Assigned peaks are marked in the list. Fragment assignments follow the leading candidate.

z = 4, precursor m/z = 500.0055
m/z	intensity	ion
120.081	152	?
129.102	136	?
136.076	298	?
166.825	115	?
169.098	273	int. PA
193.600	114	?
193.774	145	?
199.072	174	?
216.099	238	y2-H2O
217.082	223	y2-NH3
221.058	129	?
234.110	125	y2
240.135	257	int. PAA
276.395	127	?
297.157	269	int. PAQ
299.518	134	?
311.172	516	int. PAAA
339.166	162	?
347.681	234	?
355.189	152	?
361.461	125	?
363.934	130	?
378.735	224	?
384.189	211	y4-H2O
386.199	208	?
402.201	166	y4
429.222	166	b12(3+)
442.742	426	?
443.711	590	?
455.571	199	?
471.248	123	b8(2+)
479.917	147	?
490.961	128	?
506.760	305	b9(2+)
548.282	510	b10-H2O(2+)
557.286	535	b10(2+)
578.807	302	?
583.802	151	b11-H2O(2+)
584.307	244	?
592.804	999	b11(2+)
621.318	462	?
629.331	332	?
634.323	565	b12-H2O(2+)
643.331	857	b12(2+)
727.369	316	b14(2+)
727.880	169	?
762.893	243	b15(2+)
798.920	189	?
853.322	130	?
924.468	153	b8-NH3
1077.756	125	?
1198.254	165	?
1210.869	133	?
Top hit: DRIREEAAATATPAAAPAQS (prob. 0.90)
Molecular formula: C82H137N27O31
Calculated monoisotopic mass: 1995.9974 Da
Bond coverage: 9 of 19
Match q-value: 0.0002
From protein: 60S ribosomal protein L3 (LOC113506956, A0A7E5WYP5)
Protein positions: 395-414
Organism: Trichoplusia ni
Observed mass: 1995.993 Da
Order not shown by the fragments: D1-A8, P13-A14, P17-A18, Q19-S20

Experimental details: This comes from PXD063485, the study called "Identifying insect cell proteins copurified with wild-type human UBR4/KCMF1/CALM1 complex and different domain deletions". The biological source of the sample is Trichoplusia ni. Recorded for this sample: strain: High Five cells; material: purified recombinant human UBR4/KCMF1/CALM1 complex with copurified insect proteins; extract: HisTrap affinity and size-exclusion purification. Protease used: Asp-N. Spectra were acquired by HCD fragmentation; the instrument was Orbitrap Exploris 480.